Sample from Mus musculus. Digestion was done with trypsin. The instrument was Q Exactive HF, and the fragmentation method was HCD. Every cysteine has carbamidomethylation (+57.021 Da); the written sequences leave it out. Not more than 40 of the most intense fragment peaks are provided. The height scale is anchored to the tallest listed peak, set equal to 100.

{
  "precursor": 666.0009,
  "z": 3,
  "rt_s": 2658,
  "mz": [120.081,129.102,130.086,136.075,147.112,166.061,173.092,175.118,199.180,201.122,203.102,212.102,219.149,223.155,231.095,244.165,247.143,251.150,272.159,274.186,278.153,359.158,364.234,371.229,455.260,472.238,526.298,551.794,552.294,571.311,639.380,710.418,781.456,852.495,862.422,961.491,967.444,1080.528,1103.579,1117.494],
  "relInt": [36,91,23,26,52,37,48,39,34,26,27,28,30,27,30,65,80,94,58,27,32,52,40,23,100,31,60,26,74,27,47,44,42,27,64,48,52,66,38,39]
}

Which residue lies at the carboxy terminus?
The residue is lysine (K).

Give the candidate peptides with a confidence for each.
TEQIVNEDSQAAALAPNPK
Posterior probability: 99%

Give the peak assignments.
129.102: y(1)-H2O | 130.086: y(1)-NH3 | 147.112: y(1) | 203.102: a(2) | 231.095: b(2) | 244.165: y(2) | 359.158: b(3) | 455.260: y(4) | 472.238: b(4) | 526.298: y(5) | 571.311: b(5) | 639.380: y(6) | 710.418: y(7) | 781.456: y(8) | 852.495: y(9)

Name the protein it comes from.
Telomere-associated protein RIF1 (Rif1, Q6PR54), residues 1379 to 1397.

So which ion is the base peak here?
That peak, m/z 455.260, is y(4): the last 4 residues (PNPK), charge 1+.

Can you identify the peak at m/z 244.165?
The peak at m/z 244.165 comes from y(2), that is, the last 2 residues (PK), charge 1+.